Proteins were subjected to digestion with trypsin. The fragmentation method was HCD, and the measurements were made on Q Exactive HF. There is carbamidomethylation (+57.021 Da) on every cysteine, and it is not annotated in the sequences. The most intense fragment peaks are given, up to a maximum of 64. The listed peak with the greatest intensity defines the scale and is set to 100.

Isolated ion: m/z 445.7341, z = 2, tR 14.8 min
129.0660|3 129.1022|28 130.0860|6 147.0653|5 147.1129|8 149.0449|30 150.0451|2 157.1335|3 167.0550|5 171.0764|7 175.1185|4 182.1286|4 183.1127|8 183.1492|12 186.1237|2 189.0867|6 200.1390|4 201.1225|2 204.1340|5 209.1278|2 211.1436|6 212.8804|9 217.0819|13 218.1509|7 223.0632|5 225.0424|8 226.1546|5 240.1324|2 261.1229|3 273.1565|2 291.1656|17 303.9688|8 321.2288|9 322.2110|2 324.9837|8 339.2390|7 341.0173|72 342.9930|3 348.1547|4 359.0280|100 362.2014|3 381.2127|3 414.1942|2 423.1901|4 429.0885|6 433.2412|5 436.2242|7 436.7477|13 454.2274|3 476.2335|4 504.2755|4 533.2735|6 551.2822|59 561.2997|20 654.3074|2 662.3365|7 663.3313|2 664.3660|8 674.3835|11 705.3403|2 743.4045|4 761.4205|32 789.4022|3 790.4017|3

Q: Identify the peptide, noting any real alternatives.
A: TDLGAAAGSK
Confidence: 98%

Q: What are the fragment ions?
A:
ion	m/z
y1	147.1129
y3	291.1656
y4	362.2014
y5	433.2412
y6	504.2755
y7	561.2997
y8	674.3835
y9	789.4022
b2	217.0819
y1-H2O	129.1022
y1-NH3	130.0860
y3-H2O	273.1565
a2	189.0867
y9 isotope	790.4017